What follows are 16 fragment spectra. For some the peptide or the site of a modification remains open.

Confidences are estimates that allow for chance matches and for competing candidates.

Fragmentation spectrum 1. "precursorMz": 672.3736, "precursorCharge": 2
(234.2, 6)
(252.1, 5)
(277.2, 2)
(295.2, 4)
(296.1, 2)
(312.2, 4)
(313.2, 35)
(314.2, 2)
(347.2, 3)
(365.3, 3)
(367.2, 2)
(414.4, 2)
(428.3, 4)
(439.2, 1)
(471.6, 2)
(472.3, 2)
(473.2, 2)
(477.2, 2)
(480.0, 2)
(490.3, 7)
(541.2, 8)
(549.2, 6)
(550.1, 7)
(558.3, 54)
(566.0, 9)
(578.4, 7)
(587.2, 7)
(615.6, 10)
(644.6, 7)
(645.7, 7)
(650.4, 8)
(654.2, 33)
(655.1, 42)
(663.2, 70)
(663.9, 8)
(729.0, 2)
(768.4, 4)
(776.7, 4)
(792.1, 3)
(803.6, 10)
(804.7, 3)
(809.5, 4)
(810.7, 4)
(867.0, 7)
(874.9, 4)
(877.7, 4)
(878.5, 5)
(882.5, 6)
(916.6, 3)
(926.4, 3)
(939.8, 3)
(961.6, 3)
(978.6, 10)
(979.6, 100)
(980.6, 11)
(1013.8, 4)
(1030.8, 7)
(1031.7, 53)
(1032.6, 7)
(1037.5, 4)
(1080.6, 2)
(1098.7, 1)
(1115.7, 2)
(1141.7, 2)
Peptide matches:
1) LDK[Label:13C(6)15N(2)]PNLNIDQR[Label:13C(6)15N(4)], probability 99%
Elemental formula: C44[13C]12H96N12[15N]6O19
Calculated mass: 1342.7324 Da
Backbone bonds with an ion: 9 of 10
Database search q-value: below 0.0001
Precursor neutral mass: 1342.733 Da
Fragment assignments:
- y8, 979.6
- precursor-18^2, 663.2
- y9^2 or b5-18, 558.3
- b9, 1031.7
- y5, 655.1
- y2, 313.2
- y8 13C, 980.6
- b7, 803.6
- y10^2, 615.6
- y4, 541.2
- b9 13C, 1032.6
- y8^2, 490.3
- y7, 882.5
- y6, 768.4
- y2-18, 295.2
- y3, 428.3
- b3-18, 347.2
- b8, 916.6
- b3, 365.3
- y8-18, 961.6
- b7 13C, 804.7
- y9, 1115.7
- b10-18, 1141.7

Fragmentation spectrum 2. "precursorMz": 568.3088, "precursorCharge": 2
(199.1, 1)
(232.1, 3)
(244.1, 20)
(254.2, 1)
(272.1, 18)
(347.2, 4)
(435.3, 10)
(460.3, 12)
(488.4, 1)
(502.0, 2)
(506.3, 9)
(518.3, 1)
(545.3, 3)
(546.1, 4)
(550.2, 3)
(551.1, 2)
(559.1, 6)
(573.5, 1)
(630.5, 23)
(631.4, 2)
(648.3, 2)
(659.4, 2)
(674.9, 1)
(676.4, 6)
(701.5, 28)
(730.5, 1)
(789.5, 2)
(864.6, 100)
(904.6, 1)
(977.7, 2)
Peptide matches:
1) [Carbamidomethyl]-TLYAGIIDGR, probability 70%
2) another sequence or form, probability 30%
Precursor neutral mass: 1134.603 Da
Fragment assignments:
- y8, 864.6
- y7, 701.5
- y6, 630.5
- a2, 244.1
- b2, 272.1
- y4, 460.3
- b3, 435.3
- b4, 506.3
- b6, 676.4
- y3, 347.2
- b5-18, 545.3
- y2, 232.1
- b7, 789.5
- b6-17, 659.4
- y6 13C, 631.4
- b2-18, 254.2

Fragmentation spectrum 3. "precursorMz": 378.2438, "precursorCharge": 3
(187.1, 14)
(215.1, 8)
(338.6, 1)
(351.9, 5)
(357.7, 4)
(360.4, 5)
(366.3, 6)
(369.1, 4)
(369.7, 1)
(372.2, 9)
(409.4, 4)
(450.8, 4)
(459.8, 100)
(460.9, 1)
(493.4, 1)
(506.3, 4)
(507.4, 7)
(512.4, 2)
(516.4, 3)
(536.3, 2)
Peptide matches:
1) TLTAVLNVR[Label:13C(6)15N(4)]K[Label:13C(6)15N(2)], probability 75%
2) another sequence or form, probability 25%
Precursor neutral mass: 1131.710 Da
Fragment assignments:
- y8^2, 459.8
- a2, 187.1
- precursor-18^3, 372.2
- b2, 215.1
- y9-18^2, 507.4
- y7^2, 409.4

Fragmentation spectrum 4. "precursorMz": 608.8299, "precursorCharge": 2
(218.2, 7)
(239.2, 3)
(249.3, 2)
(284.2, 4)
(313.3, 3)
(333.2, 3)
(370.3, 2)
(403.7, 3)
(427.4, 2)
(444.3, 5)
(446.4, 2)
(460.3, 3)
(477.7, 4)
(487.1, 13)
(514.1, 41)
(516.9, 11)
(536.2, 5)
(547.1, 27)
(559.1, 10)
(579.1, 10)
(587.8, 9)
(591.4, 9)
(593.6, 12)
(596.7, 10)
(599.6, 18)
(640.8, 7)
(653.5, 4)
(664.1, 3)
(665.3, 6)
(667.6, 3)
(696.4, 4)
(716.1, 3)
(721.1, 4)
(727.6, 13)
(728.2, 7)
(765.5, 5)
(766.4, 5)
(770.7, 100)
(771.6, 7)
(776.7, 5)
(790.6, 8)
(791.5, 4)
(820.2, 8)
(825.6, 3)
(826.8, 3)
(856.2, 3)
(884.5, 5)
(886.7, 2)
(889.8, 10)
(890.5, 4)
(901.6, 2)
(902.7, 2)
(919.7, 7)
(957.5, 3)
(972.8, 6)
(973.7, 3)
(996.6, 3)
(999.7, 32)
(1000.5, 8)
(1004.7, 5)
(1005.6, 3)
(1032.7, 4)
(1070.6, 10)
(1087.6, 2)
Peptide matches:
1) LAIESVRDDAK, probability 99%
Elemental formula: C51H89N15O19
Calculated mass: 1215.6459 Da
Backbone bonds with an ion: 7 of 10
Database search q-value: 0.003
Precursor neutral mass: 1215.645 Da
Cleavage: one end was not made by the enzyme
Fragment assignments:
- b5, 514.1
- b9, 999.7
- y9^2, 516.9
- b10, 1070.6
- y7, 790.6
- y8, 919.7
- y2, 218.2
- b8, 884.5
- y9, 1032.7
- y7 13C, 791.5
- y3, 333.2
- b4, 427.4
- y8-18, 901.6

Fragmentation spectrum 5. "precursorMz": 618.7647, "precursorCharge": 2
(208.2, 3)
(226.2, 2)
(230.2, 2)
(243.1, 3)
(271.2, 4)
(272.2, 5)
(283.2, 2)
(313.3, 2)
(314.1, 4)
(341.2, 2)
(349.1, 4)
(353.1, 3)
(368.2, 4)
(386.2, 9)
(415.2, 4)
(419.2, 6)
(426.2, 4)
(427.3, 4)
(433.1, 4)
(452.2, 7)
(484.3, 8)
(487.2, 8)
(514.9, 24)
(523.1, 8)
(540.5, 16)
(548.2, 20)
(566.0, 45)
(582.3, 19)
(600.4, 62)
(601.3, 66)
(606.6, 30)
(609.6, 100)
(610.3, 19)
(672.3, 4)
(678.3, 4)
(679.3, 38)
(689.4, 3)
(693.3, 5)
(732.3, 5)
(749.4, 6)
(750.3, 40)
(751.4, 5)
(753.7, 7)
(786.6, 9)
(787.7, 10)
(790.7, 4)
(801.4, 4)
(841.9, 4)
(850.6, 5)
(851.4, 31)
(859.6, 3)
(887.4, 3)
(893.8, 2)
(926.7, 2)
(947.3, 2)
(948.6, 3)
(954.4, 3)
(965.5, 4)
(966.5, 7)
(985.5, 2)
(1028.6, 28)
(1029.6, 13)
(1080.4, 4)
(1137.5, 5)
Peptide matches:
1) VGNDTAMEM[Oxidation]SR[Label:13C(6)15N(4)], probability 99%
Elemental formula: C40[13C]6H79N11[15N]4O20S2
Calculated mass: 1235.5150 Da
Backbone bonds with an ion: 9 of 10
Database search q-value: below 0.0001
Precursor neutral mass: 1235.515 Da
Fragment assignments:
- precursor-18^2, 609.6
- y6, 750.3
- y5, 679.3
- y7, 851.4
- y4, 548.2
- b4, 386.2
- b5, 487.2
- y8, 966.5
- y3, 419.2
- y6-18, 732.3
- y10, 1137.5
- y2, 272.2
- y6 13C, 751.4
- y7^2, 426.2
- b4-18, 368.2
- b7-17, 672.3
- b3, 271.2
- y9, 1080.4
- b9, 965.5
- b7, 689.4
- a3, 243.1
- b9-18, 947.3

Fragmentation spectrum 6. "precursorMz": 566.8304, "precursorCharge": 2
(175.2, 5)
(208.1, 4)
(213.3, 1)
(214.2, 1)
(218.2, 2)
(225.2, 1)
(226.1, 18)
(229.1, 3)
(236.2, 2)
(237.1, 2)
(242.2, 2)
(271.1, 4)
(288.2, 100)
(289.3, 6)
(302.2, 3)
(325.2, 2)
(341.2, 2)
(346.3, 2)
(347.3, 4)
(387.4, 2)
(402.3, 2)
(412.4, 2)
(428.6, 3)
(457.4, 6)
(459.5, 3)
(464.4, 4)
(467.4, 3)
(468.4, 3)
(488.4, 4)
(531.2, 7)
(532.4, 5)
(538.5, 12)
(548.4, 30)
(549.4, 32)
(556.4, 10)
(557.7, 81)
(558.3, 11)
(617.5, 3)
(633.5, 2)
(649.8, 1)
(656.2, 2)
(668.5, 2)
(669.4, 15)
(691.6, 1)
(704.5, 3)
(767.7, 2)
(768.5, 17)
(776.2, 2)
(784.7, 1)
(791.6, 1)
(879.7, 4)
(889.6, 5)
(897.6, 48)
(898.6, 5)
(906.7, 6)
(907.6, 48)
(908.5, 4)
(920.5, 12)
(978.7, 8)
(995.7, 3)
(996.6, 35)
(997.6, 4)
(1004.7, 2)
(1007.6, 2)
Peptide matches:
1) K[Label:13C(6)15N(2)]VEVINTDAK[Label:13C(6)15N(2)], probability 99%
Elemental formula: C36[13C]12H85N9[15N]4O17
Calculated mass: 1131.6470 Da
Backbone bonds with an ion: 8 of 9
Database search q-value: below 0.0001
Precursor neutral mass: 1131.646 Da
Fragment assignments:
- precursor-18^2, 557.7
- y8, 897.6
- b8, 907.6
- y9, 996.6
- y2, 226.1
- y7, 768.5
- y6, 669.4
- y5, 556.4
- b9, 978.7
- y8 13C, 898.6
- b8-18, 889.6
- b4, 464.4
- b8 13C, 908.5
- b3-18, 347.3
- y9 13C, 997.6
- b2, 236.2
- b2-18, 218.2
- y3, 341.2

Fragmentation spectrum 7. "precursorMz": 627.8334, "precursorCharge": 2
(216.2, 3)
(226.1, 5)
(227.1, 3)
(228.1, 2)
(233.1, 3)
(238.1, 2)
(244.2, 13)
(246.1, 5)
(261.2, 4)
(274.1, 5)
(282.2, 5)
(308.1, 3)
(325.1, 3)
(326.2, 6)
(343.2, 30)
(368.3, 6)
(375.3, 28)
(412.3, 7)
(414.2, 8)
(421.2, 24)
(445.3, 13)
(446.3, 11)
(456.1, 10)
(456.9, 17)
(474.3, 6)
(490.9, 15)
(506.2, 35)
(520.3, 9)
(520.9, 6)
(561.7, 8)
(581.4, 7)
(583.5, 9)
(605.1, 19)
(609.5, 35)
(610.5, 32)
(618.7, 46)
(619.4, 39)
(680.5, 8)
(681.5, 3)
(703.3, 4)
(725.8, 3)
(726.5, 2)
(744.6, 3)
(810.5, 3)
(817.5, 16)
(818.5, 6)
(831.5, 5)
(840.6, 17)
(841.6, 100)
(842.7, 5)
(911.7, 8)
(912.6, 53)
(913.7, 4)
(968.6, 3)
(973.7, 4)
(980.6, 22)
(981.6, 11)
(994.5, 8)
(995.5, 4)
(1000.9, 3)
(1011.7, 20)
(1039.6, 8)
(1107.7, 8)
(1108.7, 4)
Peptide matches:
1) NEVAPYK[Label:13C(6)15N(2)]YPR[Label:13C(6)15N(4)], probability 99%
Elemental formula: C45[13C]12H85N9[15N]6O16
Calculated mass: 1253.6523 Da
Backbone bonds with an ion: 7 of 9
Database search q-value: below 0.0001
Precursor neutral mass: 1253.652 Da
Fragment assignments:
- y6, 841.6
- y7, 912.6
- precursor-18^2, 618.7
- y8^2, 506.2
- b3, 343.2
- y6^2, 421.2
- y8, 1011.7
- y7^2, 456.9
- b2, 244.2
- y3, 445.3
- b4, 414.2
- y4, 581.4
- b3-17, 326.2
- b2-18, 226.1
- y2, 282.2
- y6 13C, 842.7
- b8, 973.7
- y7 13C, 913.7
- b3-18, 325.1
- a2, 216.2
- y5, 744.6
- b7, 810.5
- y5-18, 726.5

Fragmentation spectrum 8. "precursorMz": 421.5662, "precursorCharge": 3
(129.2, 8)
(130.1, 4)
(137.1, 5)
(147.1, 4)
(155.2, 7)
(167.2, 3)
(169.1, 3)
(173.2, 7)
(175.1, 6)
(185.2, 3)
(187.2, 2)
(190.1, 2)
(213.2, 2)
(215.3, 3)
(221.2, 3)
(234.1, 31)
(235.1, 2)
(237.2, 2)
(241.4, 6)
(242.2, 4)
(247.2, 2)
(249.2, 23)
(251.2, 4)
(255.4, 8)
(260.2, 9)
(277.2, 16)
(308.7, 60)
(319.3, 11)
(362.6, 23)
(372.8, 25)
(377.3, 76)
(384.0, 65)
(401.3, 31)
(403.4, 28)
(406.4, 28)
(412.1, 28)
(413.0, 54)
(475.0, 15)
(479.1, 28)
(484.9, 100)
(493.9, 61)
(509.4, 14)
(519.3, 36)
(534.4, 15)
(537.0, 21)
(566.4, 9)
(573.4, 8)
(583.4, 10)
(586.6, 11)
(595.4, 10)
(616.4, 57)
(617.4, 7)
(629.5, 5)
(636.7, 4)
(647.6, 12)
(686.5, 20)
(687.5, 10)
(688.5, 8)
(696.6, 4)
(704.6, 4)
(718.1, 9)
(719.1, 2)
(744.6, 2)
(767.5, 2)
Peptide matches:
1) [Delta:H(2)C(2)]-LHELKPAEGSR, probability 85%
2) another sequence or form, probability 15%
Calculated mass: 1261.6779 Da
Backbone bonds with an ion: 5 of 10
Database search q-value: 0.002
Precursor neutral mass: 1261.677 Da
Fragment assignments:
- y9^2, 493.9
- y6^2, 308.7
- y6, 616.4
- y5 or b4, 519.3
- b3, 406.4
- y7^2 or b6^2, 372.8
- b2, 277.2
- b5, 647.6
- y3, 319.3
- y5^2 or b4^2, 260.2
- y6 13C, 617.4
- y1, 175.1
- b5-18, 629.5

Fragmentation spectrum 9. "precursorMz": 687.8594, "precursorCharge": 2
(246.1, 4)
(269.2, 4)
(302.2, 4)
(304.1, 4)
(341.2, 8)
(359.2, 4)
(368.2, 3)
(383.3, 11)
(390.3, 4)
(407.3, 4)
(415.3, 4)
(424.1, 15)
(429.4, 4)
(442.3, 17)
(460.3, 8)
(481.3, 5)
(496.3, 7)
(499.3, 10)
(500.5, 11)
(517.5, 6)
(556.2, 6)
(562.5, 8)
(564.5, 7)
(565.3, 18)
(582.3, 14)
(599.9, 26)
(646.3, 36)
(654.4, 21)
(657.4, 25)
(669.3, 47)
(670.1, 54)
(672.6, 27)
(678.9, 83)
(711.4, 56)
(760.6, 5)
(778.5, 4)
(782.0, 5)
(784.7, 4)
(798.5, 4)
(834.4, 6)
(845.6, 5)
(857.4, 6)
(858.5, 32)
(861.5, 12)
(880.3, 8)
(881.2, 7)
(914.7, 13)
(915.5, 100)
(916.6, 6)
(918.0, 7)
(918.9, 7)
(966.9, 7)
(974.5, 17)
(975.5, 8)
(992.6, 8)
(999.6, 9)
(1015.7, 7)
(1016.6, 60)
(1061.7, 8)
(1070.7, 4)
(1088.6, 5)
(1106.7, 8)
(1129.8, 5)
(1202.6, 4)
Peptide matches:
1) TGSLTGFGGTINNK[Label:13C(6)15N(2)], probability 99%
Elemental formula: C52[13C]6H95N15[15N]2O21
Calculated mass: 1373.7030 Da
Backbone bonds with an ion: 10 of 13
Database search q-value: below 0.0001
Precursor neutral mass: 1373.704 Da
Fragment assignments:
- y9, 915.5
- precursor-18^2, 678.9
- y10, 1016.6
- y7, 711.4
- b7-18, 646.3
- y8, 858.5
- y12-18^2, 599.9
- y6, 654.4
- y11^2, 565.3
- b5-18, 442.3
- b11-18, 974.5
- b10-18, 861.5
- y3, 383.3
- b6-18, 499.3
- y10-17, 999.6
- b11, 992.6
- b4-18, 341.2
- b5, 460.3
- b11-18 13C, 975.5
- b12, 1106.7
- y4, 496.3
- y9 13C, 916.6
- y11, 1129.8
- b12-18, 1088.6
- b9, 778.5
- b3, 246.1
- b4, 359.2
- y2, 269.2
- b13-18, 1202.6

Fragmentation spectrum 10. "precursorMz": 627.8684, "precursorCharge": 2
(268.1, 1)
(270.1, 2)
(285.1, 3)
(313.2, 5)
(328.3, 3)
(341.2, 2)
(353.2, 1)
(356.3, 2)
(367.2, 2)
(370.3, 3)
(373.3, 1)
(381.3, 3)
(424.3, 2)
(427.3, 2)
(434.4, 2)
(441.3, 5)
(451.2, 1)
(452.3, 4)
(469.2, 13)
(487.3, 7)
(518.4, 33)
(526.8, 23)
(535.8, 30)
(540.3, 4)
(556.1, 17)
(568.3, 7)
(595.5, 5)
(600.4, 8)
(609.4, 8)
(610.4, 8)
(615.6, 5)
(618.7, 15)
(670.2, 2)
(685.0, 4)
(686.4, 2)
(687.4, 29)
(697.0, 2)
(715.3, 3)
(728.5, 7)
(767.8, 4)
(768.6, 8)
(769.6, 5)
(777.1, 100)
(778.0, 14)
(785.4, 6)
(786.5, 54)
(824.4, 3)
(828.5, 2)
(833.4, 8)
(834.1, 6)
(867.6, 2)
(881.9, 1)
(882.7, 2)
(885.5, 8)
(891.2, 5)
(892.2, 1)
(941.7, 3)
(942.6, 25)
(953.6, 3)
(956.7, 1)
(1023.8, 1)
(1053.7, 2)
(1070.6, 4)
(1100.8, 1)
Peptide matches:
1) IAQGVVSINAFK[Label:13C(6)15N(2)], probability 99%
Elemental formula: C51[13C]6H95N13[15N]2O16
Calculated mass: 1253.7223 Da
Backbone bonds with an ion: 9 of 11
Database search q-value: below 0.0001
Precursor neutral mass: 1253.722 Da
Fragment assignments:
- y7, 786.5
- y10^2, 535.8
- y6, 687.4
- y9, 942.6
- y10-18^2, 526.8
- precursor-18^2, 618.7
- b5, 469.2
- y8, 885.5
- b8, 768.6
- y5, 600.4
- b6, 568.3
- y4, 487.3
- b8 13C, 769.6
- a5, 441.3
- b3, 313.2
- y10, 1070.6
- b5-17, 452.3
- b10, 953.6
- b4, 370.3
- b4-17, 353.2
- y3, 373.3

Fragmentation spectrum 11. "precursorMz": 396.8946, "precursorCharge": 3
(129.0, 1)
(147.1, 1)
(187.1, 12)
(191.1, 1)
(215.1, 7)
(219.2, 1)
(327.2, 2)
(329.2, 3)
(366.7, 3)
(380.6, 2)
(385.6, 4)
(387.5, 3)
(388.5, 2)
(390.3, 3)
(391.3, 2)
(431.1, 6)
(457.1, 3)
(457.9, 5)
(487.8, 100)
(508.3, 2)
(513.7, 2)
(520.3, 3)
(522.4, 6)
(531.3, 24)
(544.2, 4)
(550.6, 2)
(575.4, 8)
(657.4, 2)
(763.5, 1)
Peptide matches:
1) TLLEQR[Label:13C(6)15N(4)]PEGK[Label:13C(6)15N(2)], probability 99%
Elemental formula: C38[13C]12H87N9[15N]6O17
Calculated mass: 1187.6629 Da
Backbone bonds with an ion: 4 of 9
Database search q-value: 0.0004
Precursor neutral mass: 1187.662 Da
Fragment assignments:
- y8^2, 487.8
- a2, 187.1
- b2, 215.1
- y7^2, 431.1
- y9^2, 544.2
- b4, 457.1
- y6^2, 366.7

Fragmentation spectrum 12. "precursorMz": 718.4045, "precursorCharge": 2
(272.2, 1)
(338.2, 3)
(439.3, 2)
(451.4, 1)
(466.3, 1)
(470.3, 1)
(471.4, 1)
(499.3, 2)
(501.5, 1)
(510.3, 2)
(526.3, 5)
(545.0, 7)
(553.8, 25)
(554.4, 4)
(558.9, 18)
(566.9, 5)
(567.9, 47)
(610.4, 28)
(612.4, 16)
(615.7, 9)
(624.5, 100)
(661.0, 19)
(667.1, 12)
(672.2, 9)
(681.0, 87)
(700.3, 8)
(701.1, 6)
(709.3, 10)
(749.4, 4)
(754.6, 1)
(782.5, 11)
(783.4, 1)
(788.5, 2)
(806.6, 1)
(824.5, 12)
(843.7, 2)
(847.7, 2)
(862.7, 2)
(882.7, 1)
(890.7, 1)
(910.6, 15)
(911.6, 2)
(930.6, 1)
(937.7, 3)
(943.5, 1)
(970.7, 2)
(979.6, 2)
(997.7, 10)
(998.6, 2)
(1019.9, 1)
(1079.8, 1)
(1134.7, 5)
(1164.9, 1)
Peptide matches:
1) DRNLIGLQSHLLG, probability 99%
Elemental formula: C62H106N20O19
Calculated mass: 1434.7943 Da
Backbone bonds with an ion: 9 of 12
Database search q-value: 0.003
Precursor neutral mass: 1434.794 Da
Cleavage: one end was not made by the enzyme
Fragment assignments:
- b11^2, 624.5
- b12^2, 681.0
- b10^2, 567.9
- y12^2, 661.0
- b10-18^2, 558.9
- b5, 612.4
- b8, 910.6
- y8, 824.5
- b7, 782.5
- b9, 997.7
- precursor-18^2, 709.3
- b10, 1134.7
- y5, 526.3
- y7-18, 749.4
- y9, 937.7
- b4, 499.3
- b9-18, 979.6
- b8 13C, 911.6
- b9 13C, 998.6
- b7 13C, 783.4

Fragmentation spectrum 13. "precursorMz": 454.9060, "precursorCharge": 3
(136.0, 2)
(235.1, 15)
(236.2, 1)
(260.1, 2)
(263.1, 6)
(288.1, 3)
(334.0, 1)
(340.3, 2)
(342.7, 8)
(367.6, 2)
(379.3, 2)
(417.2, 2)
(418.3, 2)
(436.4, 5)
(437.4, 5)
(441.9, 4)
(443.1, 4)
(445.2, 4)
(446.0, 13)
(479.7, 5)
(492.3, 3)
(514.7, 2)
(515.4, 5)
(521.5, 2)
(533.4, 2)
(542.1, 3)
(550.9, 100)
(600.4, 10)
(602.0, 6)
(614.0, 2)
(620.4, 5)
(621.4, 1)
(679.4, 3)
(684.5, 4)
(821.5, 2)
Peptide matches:
1) YVAAHHPFTSPK[Label:13C(6)15N(2)], probability 99%
Elemental formula: C58[13C]6H91N15[15N]2O16
Calculated mass: 1361.6972 Da
Backbone bonds with an ion: 6 of 11
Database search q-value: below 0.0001
Precursor neutral mass: 1361.696 Da
Fragment assignments:
- y10^2, 550.9
- a2 or y2-17, 235.1
- y11^2, 600.4
- y6^2, 342.7
- b2, 263.1
- y9^2, 515.4
- y8^2, 479.7
- y6, 684.5
- b6, 679.4
- y7, 821.5

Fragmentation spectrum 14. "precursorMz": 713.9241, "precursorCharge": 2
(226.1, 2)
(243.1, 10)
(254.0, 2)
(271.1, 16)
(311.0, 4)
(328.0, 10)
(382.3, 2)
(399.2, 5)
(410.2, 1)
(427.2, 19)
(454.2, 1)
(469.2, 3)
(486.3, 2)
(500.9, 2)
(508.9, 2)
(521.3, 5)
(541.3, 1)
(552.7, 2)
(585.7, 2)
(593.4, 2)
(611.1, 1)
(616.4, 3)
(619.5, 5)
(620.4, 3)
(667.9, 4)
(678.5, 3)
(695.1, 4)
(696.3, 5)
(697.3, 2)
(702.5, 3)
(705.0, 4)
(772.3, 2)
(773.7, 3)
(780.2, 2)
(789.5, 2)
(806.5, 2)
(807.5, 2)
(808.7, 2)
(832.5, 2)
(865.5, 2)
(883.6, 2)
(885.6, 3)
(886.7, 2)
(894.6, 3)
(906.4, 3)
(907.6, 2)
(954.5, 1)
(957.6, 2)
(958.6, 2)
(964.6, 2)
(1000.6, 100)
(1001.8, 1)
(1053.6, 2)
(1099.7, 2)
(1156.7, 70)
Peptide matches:
1) [Carbamidomethyl]-NVGVPALVVFLNK, probability 65%
2) another sequence or form, probability 35%
Precursor neutral mass: 1425.834 Da
Fragment assignments:
- y9, 1000.6
- y11, 1156.7
- b4, 427.2
- b2, 271.1
- a2 or y2-18, 243.1
- b3, 328.0
- a4, 399.2
- y4, 521.3
- b3-17, 311.0
- precursor-18^2, 705.0
- b9, 906.4
- y5, 620.4
- y8-18, 885.6
- y7, 832.5
- b8-18, 789.5
- b10, 1053.6
- b4-17, 410.2
- y9 13C, 1001.8

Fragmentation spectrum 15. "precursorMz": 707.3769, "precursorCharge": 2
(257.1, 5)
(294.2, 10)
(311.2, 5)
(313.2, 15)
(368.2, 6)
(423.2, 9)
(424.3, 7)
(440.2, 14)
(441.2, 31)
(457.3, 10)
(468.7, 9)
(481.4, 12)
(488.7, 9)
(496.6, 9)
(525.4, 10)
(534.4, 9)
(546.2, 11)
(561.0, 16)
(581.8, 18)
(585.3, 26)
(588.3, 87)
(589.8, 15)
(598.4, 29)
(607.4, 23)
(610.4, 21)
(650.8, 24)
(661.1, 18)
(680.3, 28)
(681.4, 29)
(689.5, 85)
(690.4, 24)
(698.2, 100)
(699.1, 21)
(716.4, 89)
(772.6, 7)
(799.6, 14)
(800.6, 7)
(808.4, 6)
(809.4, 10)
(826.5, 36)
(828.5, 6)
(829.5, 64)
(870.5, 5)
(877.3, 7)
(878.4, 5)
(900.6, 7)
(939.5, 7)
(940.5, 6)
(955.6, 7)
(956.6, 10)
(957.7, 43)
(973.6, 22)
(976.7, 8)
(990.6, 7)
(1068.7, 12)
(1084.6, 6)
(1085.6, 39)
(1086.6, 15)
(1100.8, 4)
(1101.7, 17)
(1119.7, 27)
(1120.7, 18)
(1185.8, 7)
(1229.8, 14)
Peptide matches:
1) LSQQQIQFQQR[Label:13C(6)15N(4)], probability 99%
Elemental formula: C54[13C]6H98N16[15N]4O19
Calculated mass: 1412.7400 Da
Backbone bonds with an ion: 10 of 10
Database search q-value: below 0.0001
Precursor neutral mass: 1412.739 Da
Fragment assignments:
- precursor-18^2, 698.2
- y5, 716.4
- y4, 588.3
- y6, 829.5
- y7, 957.7
- y8, 1085.6
- b7, 826.5
- y3, 441.2
- b6-17, 681.4
- b5, 585.3
- y10^2, 650.8
- y9^2, 607.4
- b8, 973.6
- b9, 1101.7
- y2, 313.2
- y8 13C, 1086.6
- b10, 1229.8
- b4-17, 440.2
- b4, 457.3
- b7-17, 809.4
- y3-18, 423.2
- b8-18, 955.6
- y7-18, 939.5
- b9-17, 1084.6
- b7-18, 808.4
- b3-18, 311.2

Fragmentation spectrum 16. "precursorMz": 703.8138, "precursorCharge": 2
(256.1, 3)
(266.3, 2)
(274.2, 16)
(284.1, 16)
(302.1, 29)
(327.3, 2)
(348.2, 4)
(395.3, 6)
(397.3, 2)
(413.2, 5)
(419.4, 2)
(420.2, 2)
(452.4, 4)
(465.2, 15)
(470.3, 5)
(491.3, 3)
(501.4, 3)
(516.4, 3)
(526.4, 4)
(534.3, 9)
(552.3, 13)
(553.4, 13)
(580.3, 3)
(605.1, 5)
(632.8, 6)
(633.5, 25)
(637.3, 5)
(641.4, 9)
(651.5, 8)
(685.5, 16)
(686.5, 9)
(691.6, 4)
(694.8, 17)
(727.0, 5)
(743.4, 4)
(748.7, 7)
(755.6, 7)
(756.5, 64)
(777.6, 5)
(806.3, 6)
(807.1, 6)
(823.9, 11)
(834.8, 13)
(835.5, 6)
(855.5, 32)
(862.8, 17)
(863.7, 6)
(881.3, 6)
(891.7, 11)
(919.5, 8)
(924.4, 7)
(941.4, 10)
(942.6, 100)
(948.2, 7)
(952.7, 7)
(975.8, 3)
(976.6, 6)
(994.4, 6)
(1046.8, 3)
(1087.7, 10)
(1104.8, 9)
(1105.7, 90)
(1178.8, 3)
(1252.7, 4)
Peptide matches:
1) DWYSVDDIEEK[Label:13C(6)15N(2)], probability 99%
Elemental formula: C56[13C]6H87N11[15N]2O24
Calculated mass: 1405.6129 Da
Backbone bonds with an ion: 8 of 10
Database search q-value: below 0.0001
Precursor neutral mass: 1405.613 Da
Fragment assignments:
- y8, 942.6
- y9, 1105.7
- y6, 756.5
- y7, 855.5
- b2, 302.1
- b5-18, 633.5
- precursor-18^2, 694.8
- b2-18 or y2, 284.1
- a2, 274.2
- b3, 465.2
- y9^2, 553.4
- b4, 552.3
- y9-18, 1087.7
- y5, 641.4
- b4-18, 534.3
- b5, 651.5
- b8-18, 976.6
- b8, 994.4
- y3-18, 395.3
- b7, 881.3
- y3, 413.2
- b10, 1252.7
- y4, 526.4
- y2-18, 266.3

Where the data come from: The specimen is from Staphylococcus aureus subsp. aureus str. Newman. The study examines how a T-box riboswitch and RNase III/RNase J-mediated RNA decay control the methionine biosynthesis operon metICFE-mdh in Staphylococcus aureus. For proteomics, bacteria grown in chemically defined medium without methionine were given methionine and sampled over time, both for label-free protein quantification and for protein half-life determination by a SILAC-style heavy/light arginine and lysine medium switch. The protease used was trypsin. Expect fragment mass errors of up to 0.5 m/z.